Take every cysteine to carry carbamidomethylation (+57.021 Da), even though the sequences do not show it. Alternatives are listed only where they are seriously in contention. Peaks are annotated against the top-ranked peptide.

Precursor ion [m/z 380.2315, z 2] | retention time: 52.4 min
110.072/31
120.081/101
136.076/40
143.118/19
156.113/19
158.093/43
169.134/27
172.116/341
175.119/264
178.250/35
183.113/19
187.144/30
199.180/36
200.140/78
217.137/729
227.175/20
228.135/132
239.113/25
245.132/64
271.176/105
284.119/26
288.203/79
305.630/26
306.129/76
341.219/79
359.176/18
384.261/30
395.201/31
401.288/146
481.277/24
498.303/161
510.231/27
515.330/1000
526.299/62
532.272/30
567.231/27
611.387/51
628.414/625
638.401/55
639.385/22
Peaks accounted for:
  158.093 y1-NH3+
  175.119 y1+
  199.180 int LL-CO
  217.137 a2+
  227.175 int LL
  228.135 int LGG
  245.132 b2+
  271.176 y2-NH3+
  288.203 y2+
  341.219 int LGGL
  359.176 b4+
  384.261 y3-NH3+
  401.288 y3+
  498.303 y5-NH3+
  515.330 y5+
  611.387 y6-NH3+
  628.414 y6+
Plausible peptides:
1. MLGGLLR: 65%
2. MGLGLLR: 10%
3. something else: 25%
Neutral mass: 758.448 Da

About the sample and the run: Source organism: Moorella thermoacetica ATCC 39073. Sample details: strain: ATCC 39073. Proteolysis was carried out with trypsin. Instrument: Orbitrap Fusion Lumos; fragmentation: HCD.